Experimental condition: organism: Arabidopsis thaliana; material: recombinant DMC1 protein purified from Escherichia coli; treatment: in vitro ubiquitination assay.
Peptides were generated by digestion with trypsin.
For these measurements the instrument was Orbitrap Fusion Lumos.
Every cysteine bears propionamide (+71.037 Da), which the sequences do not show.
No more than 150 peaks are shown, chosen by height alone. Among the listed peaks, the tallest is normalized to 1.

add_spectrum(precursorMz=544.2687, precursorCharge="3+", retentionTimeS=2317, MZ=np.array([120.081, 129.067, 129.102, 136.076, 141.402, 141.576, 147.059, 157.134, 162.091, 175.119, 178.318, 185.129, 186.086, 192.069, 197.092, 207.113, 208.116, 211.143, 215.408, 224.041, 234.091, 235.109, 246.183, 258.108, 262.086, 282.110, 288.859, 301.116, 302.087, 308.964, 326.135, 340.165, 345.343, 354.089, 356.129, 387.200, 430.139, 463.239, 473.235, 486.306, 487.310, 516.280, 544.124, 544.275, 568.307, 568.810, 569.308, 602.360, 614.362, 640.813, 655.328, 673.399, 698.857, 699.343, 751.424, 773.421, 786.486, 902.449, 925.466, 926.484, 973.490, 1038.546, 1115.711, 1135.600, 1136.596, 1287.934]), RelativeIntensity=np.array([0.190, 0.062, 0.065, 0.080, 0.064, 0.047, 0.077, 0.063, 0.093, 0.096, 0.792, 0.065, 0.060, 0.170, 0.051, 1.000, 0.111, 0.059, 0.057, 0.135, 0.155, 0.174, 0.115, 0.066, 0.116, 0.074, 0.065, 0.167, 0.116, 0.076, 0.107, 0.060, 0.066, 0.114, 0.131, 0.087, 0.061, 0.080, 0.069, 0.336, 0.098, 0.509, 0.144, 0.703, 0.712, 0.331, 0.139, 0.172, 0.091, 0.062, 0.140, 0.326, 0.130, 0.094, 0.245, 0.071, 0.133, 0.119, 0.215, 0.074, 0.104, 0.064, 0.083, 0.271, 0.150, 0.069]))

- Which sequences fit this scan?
  1) SFSCPLCHQPLTR (prob. 0.99)

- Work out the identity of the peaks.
  a2 = 207.113, y9^2+ = 568.307, y4 = 486.306, y9^2+ isotope = 568.810, y9 = 1135.600, y6 = 751.424, y7 = 925.466, imm F = 120.081, b2 = 235.109, SC-CO internal = 234.091, y9 isotope = 1136.596, y10^2+ = 655.328, y9^2+ 2nd isotope = 569.308, y11^2+ = 698.857, SC internal = 262.086, a2 isotope = 208.116, y4 isotope = 487.310, y1 = 175.119, y5 = 614.362, y7^2+ = 463.239, y8 = 1038.546, PL internal = 211.143

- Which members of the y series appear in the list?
  y1, y4, y5, y6, y7, y8, y9, y10 and y11.

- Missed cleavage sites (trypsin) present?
  None.